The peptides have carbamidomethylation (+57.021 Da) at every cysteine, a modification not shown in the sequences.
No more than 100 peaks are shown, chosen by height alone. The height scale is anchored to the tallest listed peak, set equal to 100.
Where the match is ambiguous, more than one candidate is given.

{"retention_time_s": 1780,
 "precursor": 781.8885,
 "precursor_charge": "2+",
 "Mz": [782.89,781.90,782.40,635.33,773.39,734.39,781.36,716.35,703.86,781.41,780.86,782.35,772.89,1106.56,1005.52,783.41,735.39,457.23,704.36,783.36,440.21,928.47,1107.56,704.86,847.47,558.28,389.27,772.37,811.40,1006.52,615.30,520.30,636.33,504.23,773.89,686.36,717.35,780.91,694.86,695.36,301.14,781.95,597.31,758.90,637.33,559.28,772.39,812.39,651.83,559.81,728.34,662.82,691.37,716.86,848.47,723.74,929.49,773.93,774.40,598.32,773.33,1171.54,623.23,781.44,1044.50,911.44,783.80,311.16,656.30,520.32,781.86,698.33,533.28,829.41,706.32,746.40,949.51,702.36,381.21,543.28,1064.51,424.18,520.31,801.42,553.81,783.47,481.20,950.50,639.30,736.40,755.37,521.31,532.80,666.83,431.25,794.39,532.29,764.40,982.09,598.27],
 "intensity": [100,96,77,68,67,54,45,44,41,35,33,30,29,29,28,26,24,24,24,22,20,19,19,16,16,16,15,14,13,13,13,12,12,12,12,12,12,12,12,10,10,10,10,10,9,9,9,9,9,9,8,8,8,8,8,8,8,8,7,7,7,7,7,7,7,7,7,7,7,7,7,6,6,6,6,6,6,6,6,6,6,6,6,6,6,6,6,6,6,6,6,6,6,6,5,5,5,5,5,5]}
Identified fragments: 389.27 y(3)+, 520.30 y(4)+, 635.33 y(5)+, 734.39 y(6)+, 847.47 y(7)+, 1005.52 y(9)+, 1106.56 y(10)+, 553.81 y(10)++, 703.86 y(13)++, 457.23 b(5)+, 558.28 b(6)+, 615.30 b(7)+, 716.35 b(8)+, 829.41 b(9)+, 928.47 b(10)+, 311.16 b(4)-NH3+, 440.21 b(5)-NH3+, 597.31 b(7)-H2O+, 698.33 b(8)-H2O+, 811.40 b(9)-H2O+, 911.44 b(10)-NH3+, 772.89 p-H2O++, 636.33 y(5)+ isotope, 735.39 y(6)+ isotope, 848.47 y(7)+ isotope, 929.49 b(10)+ isotope, 1006.52 y(9)+ isotope, 1107.56 y(10)+ isotope
Best candidate: GVNGETGTLVDMKEL, probability 99%
Elemental formula: C65H111N17O25S
Monoisotopic mass: 1561.7658 Da
Explained intensity: 36%
From protein: T-complex protein 1 subunit gamma (CCT3, P49368)
Location: 479-493
Stretches of unproven order: G1-V2, N3-E5, K13-L15

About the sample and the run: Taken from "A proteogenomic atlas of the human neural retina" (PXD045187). Species sampled: Homo sapiens. The sample: material: neural retina; clinical group: healthy (no visual impairment). Enzyme: chymotrypsin. The instrument was timsTOF Pro 2. Fragment masses are of low resolution, good to about 0.5 m/z.